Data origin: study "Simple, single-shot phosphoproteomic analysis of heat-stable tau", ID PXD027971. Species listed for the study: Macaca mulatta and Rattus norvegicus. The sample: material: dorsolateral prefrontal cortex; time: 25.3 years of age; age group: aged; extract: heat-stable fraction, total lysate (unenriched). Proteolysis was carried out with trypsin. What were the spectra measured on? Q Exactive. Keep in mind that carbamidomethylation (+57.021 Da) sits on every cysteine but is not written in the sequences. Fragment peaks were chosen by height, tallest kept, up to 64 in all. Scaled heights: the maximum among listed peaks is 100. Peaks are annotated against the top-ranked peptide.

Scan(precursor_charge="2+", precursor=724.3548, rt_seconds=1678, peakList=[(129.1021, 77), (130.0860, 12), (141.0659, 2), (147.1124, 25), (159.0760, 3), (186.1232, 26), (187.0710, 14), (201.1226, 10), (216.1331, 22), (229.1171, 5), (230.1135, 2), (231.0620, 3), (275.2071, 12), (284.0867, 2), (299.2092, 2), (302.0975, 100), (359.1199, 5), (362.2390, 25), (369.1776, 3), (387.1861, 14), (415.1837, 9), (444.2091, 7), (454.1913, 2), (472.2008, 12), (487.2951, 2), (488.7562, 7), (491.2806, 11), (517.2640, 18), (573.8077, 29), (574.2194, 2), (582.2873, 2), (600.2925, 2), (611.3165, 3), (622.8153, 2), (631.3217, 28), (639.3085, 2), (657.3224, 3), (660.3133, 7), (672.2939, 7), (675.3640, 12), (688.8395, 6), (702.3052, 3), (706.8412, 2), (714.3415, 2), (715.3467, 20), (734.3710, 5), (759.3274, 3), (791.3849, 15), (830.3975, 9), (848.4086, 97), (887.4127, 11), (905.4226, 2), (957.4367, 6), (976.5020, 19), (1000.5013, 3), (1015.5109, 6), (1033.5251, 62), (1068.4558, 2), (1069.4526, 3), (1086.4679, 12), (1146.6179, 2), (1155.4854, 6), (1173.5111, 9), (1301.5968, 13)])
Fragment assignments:
147.1124	y_1 +K
275.2071	y_2 +K
362.2390	y_3 +S
491.2806	y_4 +E
734.3710	y_6 +NE
791.3849	y_7 +G
848.4086	y_8 +G
976.5020	y_9 +K
488.7562	y_9++
1033.5251	y_10 +G
517.2640	y_10++
1146.6179	y_11 +L
573.8077	y_11++
631.3217	y_12++ +D
688.8395	y_13++ +D
187.0710	b_2 +AD
302.0975	b_3 +D
415.1837	b_4 +L
472.2008	b_5 +G
600.2925	b_6 +K
657.3224	b_7 +G
714.3415	b_8 +G
957.4367	b_10 +NE
1086.4679	b_11 +E
1173.5111	b_12 +S
1301.5968	b_13 +K
129.1021	y_1-H2O
130.0860	y_1-NH3
830.3975	y_8-H2O
1015.5109	y_10-H2O
622.8153	y_12-NH3++
284.0867	b_3-H2O
454.1913	b_5-H2O
582.2873	b_6-H2O
639.3085	b_7-H2O
1068.4558	b_11-H2O
1069.4526	b_11-NH3
1155.4854	b_12-H2O
159.0760	a_2
387.1861	a_4
444.2091	a_5
715.3467	precursor-H2O++
186.1232	int. GK
201.1226	int. DL-CO
216.1331	int. SK
229.1171	int. DL
231.0620	int. DD
299.2092	int. LGK
Potential peptides:
  ADDLGKGGNEESKK (almost certain, 99%)
Calculated monoisotopic mass: 1446.6951 Da
Precursor mass error: -0.0 ppm
Intensity explained: 92%